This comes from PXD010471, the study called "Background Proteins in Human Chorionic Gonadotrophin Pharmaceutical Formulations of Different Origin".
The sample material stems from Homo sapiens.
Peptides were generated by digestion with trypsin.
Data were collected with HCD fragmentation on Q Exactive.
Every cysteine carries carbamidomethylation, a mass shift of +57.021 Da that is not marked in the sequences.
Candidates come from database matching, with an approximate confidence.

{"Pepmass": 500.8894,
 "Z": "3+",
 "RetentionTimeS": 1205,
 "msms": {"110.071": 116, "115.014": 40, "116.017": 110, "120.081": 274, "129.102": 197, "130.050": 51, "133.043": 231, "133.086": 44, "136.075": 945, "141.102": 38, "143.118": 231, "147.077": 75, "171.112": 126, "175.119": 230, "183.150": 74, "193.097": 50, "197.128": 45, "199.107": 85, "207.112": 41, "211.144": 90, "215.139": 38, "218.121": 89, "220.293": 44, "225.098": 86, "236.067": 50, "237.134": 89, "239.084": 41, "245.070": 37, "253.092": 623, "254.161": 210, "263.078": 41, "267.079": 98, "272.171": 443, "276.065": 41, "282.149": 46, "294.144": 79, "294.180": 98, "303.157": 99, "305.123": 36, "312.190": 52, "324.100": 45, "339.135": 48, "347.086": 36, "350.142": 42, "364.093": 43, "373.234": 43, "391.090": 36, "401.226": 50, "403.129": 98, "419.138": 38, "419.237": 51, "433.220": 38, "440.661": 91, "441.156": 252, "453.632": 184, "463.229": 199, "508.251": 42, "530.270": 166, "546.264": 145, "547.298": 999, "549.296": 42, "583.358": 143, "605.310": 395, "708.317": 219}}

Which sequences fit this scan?
* DHPLTCDDPRFQ (secure)

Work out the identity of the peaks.
110.071  Imm-H
120.081  Imm-F
130.050  y1-NH3
133.043  Imm-C(cam)
147.077  y1
225.098  a2
253.092  b2
294.144  y2
294.180  internal PLT-H2O
312.190  internal PLT
350.142  b3
391.090  internal CDD
401.226  internal PRF
433.220  y3-NH3
463.229  b4
530.270  y4-NH3
546.264  b5-H2O
547.298  y4

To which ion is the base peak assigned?
m/z 547.298 corresponds to y4, i.e. the last 4 residues (PRFQ), charge 1+.

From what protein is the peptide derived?
Choriogonadotropin subunit beta variant 1 (CGB1, A6NKQ9), residues 155 to 166; the same sequence is also encoded elsewhere (other genes: 3).